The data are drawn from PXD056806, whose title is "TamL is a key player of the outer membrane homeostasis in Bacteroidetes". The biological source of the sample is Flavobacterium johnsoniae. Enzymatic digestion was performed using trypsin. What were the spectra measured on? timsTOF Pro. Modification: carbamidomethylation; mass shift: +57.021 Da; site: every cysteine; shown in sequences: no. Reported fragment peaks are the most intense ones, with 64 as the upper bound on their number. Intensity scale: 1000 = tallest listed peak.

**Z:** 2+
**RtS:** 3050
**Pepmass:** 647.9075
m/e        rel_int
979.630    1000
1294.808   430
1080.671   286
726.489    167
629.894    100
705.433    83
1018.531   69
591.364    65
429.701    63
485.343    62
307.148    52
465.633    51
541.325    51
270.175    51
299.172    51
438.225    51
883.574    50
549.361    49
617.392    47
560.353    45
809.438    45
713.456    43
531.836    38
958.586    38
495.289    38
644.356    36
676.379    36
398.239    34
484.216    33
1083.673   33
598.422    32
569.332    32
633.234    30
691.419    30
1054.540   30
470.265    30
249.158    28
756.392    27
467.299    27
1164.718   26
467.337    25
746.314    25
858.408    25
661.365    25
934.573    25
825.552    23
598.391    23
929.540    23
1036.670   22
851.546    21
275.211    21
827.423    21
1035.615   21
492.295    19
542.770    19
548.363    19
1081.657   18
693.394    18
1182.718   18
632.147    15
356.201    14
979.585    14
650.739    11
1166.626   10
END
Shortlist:
1. ITTPGVQLPIKK (very strong, 99%)
Modifications: none
Precursor mass error: -1.2 ppm
Matched intensity: 58%
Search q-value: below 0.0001
Measured neutral mass: 1293.800 Da
Residues whose order the peaks leave open: P4-G5, P9-I10
Marked peaks:
y2: 275.211
internal-GVQL: 398.239
y4-H2O: 467.337
b5: 470.265
y4: 485.343
internal-PGVQL: 495.289
y10-H2O++: 531.836
b6: 569.332
y11++: 591.364
y5: 598.422
y6: 726.489
y7: 825.552
y9: 979.630
y10: 1080.671
y11-NH3: 1164.718
prec: 1294.808